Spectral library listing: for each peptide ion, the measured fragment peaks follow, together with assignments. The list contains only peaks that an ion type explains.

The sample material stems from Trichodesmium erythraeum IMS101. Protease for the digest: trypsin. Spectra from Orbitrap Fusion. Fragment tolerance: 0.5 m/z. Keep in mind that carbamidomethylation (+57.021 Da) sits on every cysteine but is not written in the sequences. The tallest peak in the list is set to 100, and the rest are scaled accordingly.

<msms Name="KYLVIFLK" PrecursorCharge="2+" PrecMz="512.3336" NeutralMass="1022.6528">
<productMz>136.05 146.97 260.09 274.00 405.14 407.17 520.19 600.28 617.22 732.36 895.45 896.54</productMz>
<abundance>49 49 47 43 34 100 57 32 42 95 62 44</abundance>
<ann>"imm Y" "y1" "y2" "b2-H2O" "b3" "y3" "y4" "b5-NH3" "b5" "y6" "y7" "y7+i"</ann>
</msms>
Estimated confidence: secure, 99%

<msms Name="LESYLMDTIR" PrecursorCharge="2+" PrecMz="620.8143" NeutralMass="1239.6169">
<productMz>136.09 175.04 215.10 243.05 330.09 389.20 635.17 636.17 748.29 852.38 911.31 912.34 998.44 1127.43</productMz>
<abundance>28 65 100 51 21 52 56 25 60 28 30 15 80 20</abundance>
<ann>"imm Y" "y1" "a2" "b2" "b3" "y3" "y5" "y5+i" "y6" "b7" "y7" "y7+i" "y8" "y9"</ann>
</msms>
Estimated confidence: secure, 99%

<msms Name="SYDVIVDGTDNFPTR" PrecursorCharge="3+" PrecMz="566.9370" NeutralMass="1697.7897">
<productMz>136.09 158.12 175.09 187.08 223.07 251.04 366.03 373.15 454.19 465.12 520.21 578.20 634.24 749.34 907.36 1004.35 1022.35</productMz>
<abundance>67 24 37 36 100 24 76 60 35 30 36 32 63 26 33 21 34</abundance>
<ann>"imm Y" "y1-NH3" "y1" "y3^2" "a2" "b2" "b3" "y3" "y8^2" "b4" "y4" "b5" "y5" "y6" "y8" "y9-H2O" "y9"</ann>
</msms>
Estimated confidence: secure, 99%